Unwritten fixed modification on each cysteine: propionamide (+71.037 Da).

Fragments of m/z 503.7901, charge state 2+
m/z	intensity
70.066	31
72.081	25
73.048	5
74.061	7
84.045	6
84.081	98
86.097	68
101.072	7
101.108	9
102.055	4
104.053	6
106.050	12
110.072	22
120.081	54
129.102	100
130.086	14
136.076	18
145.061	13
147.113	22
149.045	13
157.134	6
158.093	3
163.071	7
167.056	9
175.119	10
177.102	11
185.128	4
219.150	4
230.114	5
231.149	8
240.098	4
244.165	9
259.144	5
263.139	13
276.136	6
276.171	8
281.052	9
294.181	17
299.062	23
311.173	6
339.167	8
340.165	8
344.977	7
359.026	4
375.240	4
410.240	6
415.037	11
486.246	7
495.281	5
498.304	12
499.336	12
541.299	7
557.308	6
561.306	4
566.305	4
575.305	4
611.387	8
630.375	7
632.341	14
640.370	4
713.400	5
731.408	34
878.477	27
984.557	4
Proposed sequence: KFVAD[-18.0106]GIFK
Probability correct: 85%
Modifications: dehydration on D5
Chemical formula: C50H75N11O11
Explained intensity: 57%
Cleavages seen: 6 of 8
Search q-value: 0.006
Taxon: Homo sapiens
Residues whose order the peaks leave open: D5-I7
Matched peaks:
- y1-H2O, 129.102
- imm. K-NH3, 84.081
- imm. L/I, 86.097
- imm. F, 120.081
- y7, 731.408
- y8, 878.477
- imm. V, 72.081
- y1, 147.113
- y2, 294.181
- y6, 632.341
- y1-NH3, 130.086
- a1, 101.108
- internal-AD[-18.0106]GI, 339.167
- b2, 276.171
- b7, 713.400
- b2-NH3, 259.144
- precursor-NH3(2+), 495.281
- b3, 375.240
- y5, 561.306

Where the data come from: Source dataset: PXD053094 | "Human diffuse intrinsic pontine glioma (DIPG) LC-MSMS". This sample is of Homo sapiens origin. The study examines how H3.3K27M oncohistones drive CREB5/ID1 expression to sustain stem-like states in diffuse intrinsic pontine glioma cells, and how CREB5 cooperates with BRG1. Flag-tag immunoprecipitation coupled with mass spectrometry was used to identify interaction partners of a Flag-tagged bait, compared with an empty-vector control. Experimental condition: material: anti-Flag immunoprecipitate from whole-cell lysate; extract: Flag affinity pull-down, SDS-PAGE gel bands. Proteolytic enzyme: trypsin. Setup: Q Exactive HF, HCD.